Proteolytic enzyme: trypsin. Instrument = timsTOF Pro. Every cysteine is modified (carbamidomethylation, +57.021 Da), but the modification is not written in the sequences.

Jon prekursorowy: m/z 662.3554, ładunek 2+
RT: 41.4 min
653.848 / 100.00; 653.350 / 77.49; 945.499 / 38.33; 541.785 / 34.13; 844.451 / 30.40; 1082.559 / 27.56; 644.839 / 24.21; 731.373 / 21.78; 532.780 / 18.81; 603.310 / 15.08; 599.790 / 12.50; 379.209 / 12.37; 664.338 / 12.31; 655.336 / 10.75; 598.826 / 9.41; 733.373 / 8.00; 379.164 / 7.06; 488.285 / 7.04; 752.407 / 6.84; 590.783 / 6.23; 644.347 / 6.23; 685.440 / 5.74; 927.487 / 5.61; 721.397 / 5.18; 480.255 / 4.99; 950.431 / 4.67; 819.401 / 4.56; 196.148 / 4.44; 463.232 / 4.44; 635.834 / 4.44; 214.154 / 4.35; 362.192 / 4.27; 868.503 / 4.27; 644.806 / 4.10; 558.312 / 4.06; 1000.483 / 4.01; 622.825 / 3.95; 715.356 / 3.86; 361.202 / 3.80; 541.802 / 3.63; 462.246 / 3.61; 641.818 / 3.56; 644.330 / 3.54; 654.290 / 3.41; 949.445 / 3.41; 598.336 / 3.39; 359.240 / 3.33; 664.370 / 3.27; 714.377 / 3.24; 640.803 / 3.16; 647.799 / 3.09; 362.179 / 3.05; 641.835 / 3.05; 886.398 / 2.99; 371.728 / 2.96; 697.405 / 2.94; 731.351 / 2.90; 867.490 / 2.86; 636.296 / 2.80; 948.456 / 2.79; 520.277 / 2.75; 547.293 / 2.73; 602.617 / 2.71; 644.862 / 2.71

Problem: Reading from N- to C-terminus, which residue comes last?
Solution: Arginine [R].

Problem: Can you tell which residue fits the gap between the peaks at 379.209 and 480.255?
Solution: Between the peaks lies a gap of 101.046, matching threonine (T), for which the residue mass is 101.048.

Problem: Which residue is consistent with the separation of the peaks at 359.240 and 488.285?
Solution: The distance between the peaks is 129.045, which fits the residue mass of glutamate (E), 129.043.

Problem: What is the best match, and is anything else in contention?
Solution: QIHTLQDEIAR - confident

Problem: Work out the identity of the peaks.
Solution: [(214.154, "a2"), (359.240, "y3"), (361.202, "b6 2+"), (362.179, "b3-NH3"), (379.209, "b3"), (462.246, "b4-H2O"), (463.232, "b4-NH3"), (480.255, "b4"), (488.285, "y4"), (532.780, "y9-H2O 2+"), (541.785, "y9 2+"), (603.310, "y5"), (653.350, "parent-H2O 2+"), (653.848, "parent-NH3 2+"), (721.397, "b6"), (731.373, "y6"), (819.401, "b7-NH3"), (844.451, "y7"), (927.487, "y8-H2O"), (945.499, "y8"), (948.456, "b8-NH3"), (1082.559, "y9")]

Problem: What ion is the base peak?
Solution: For m/z 653.848, the assignment is parent-NH3 2+: the whole peptide after loss of ammonia.

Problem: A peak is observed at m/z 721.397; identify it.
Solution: m/z: 721.397 | Ion: b6 | Description: the first 6 residues (QIHTLQ), charge 1+